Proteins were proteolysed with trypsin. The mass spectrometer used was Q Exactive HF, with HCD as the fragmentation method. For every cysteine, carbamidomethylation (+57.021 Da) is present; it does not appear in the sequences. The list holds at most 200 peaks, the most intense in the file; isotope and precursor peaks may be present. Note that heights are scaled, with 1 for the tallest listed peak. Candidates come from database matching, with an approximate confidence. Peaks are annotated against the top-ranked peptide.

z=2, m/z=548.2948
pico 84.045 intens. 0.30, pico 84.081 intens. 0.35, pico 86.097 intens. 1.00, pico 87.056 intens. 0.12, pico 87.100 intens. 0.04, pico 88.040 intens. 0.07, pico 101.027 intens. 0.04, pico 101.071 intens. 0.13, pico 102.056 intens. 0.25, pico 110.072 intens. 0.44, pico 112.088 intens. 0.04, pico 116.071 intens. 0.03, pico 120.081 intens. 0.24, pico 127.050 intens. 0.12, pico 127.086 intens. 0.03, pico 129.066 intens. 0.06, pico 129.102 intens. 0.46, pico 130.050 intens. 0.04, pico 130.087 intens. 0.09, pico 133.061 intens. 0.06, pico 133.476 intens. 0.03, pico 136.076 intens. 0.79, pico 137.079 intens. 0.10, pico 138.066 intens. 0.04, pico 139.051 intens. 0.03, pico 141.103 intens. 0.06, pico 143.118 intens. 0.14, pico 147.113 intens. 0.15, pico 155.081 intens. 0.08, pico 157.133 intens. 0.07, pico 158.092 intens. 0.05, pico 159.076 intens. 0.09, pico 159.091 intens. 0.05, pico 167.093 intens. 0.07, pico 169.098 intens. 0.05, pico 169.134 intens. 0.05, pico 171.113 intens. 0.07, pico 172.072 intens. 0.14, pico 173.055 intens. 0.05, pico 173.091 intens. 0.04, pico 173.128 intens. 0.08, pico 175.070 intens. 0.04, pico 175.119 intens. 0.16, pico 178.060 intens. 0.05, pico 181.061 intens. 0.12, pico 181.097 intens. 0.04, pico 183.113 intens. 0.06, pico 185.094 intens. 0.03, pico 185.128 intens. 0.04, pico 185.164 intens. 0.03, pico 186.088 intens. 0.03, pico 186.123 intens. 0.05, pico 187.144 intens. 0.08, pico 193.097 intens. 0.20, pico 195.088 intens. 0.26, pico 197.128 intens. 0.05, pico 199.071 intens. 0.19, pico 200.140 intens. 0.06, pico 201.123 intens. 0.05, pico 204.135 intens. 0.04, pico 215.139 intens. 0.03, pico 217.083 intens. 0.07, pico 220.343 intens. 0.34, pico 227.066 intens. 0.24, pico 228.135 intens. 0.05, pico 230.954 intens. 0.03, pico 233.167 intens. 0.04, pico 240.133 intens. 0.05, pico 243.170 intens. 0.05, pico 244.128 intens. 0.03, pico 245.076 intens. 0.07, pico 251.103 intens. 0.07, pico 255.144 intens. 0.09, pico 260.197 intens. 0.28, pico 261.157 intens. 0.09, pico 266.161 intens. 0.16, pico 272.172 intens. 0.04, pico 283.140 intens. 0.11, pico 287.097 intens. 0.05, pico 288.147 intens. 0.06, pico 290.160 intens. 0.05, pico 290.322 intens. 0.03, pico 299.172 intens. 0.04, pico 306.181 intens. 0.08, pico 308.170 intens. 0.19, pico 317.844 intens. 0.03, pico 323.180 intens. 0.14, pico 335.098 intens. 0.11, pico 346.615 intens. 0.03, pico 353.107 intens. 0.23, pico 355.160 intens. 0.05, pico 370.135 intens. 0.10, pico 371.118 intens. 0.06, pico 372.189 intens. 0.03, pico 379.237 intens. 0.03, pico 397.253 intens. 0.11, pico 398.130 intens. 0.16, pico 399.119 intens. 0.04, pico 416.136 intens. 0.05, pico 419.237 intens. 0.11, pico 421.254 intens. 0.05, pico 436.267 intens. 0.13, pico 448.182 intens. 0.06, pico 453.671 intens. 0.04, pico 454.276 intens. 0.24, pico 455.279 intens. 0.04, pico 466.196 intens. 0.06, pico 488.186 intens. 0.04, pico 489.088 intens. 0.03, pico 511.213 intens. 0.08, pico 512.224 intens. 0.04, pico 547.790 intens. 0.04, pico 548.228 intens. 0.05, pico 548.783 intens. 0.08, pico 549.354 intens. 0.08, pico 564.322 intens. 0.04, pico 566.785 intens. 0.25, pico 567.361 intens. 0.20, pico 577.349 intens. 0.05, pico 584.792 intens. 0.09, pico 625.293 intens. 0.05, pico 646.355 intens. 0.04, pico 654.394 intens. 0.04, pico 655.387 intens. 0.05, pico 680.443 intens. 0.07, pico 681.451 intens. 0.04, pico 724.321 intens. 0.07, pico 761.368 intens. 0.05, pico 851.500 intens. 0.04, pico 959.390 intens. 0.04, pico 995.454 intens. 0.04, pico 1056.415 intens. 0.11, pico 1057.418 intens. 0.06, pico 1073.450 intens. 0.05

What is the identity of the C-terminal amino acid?
Leucine or isoleucine (L/I).

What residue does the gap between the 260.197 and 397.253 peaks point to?
For a gap of 137.056, the match is histidine (H), with residue mass 137.059.

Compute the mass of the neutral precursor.
M = (m/z − 1.00728) × 2 = 1094.575 Da.

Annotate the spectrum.
| m/z | ion |
|---|---|
| 84.05 | imm. E-18 |
| 84.08 | imm. K-17 |
| 86.10 | imm. L/I |
| 87.06 | imm. N |
| 87.10 | imm. L/I isotope |
| 88.04 | imm. D |
| 102.06 | a1 |
| 110.07 | imm. H |
| 217.08 | a2 |
| 227.07 | b2-18 |
| 243.17 | y2-17 |
| 245.08 | b2 |
| 260.20 | y2 |
| 287.10 | internal DGN |
| 308.17 | internal LGH |
| 323.18 | internal GHK |
| 397.25 | y3 |
| 398.13 | b4-18 |
| 399.12 | b4-17 |
| 416.14 | b4 |
| 421.25 | internal ILGH |
| 436.27 | y4-18 |
| 454.28 | y4 |
| 455.28 | y4 isotope |
| 511.21 | b5-18 |
| 567.36 | y5 |
| 625.29 | b6-17 |
| 680.44 | y6 |
| 681.45 | y6 isotope |
| 851.50 | y8 |

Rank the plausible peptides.
- EDGNILGHKL (confidence 0.99)

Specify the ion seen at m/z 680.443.
m/z 680.443 represents y6, namely the last 6 residues (ILGHKL), charge 1+.

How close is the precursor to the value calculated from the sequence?
Compared with the calculated m/z (548.2933), the error amounts to +2.8 ppm.